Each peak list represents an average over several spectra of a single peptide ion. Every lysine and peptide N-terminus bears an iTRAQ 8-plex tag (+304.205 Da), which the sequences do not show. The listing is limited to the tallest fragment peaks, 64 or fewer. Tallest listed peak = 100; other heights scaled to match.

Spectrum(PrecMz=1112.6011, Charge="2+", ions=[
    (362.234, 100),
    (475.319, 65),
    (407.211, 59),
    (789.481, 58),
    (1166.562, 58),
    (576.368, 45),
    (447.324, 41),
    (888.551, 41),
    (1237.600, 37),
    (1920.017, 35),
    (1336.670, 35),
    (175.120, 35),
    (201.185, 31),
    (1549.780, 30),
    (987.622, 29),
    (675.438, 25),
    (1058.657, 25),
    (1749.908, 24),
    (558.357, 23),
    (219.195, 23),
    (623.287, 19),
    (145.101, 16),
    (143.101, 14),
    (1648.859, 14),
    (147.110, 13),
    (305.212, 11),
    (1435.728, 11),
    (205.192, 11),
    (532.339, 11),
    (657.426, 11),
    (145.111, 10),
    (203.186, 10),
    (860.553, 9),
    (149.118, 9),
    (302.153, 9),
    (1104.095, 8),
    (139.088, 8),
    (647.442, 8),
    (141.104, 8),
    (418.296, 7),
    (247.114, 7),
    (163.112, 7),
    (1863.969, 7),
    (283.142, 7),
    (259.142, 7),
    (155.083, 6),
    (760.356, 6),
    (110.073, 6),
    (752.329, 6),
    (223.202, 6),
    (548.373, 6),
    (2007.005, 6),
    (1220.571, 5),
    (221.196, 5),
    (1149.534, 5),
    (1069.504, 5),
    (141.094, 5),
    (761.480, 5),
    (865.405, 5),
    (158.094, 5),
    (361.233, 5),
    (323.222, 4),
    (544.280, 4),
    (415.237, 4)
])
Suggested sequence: GITVNVVAPGFIETDMTR - high, 99%
Bond coverage: 14 of 17
Source protein: 3-oxoacyl-[acyl-carrier-protein] reductase FabG (fabG, P0AEK2)
Protein's organism: Escherichia coli
Stretches of unproven order: G10-F11, T14-D15, M16-T17
Ion assignments:
175.12 y1
407.21 y3
623.29 y5
752.33 y6
865.41 y7
1069.50 y9
1166.56 y10
1237.60 y11
1336.67 y12
1435.73 y13
1549.78 y14
1648.86 y15
1749.91 y16
362.23 b1
475.32 b2
576.37 b3
675.44 b4
789.48 b5
888.55 b6
987.62 b7
1058.66 b8
158.09 y1-NH3
259.14 y2-NH3
1149.53 y10-NH3
1220.57 y11-NH3
558.36 b3-H2O
657.43 b4-H2O
447.32 a2
548.37 a3
647.44 a4
761.48 a5
860.55 a6
1104.10 prec-NH3++
155.08 int(PG)
302.15 int(PGF)
415.24 int(PGFI)
544.28 int(PGFIE)
305.21 whole tag

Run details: The sample under study is from Escherichia coli. Fragmentation type: HCD.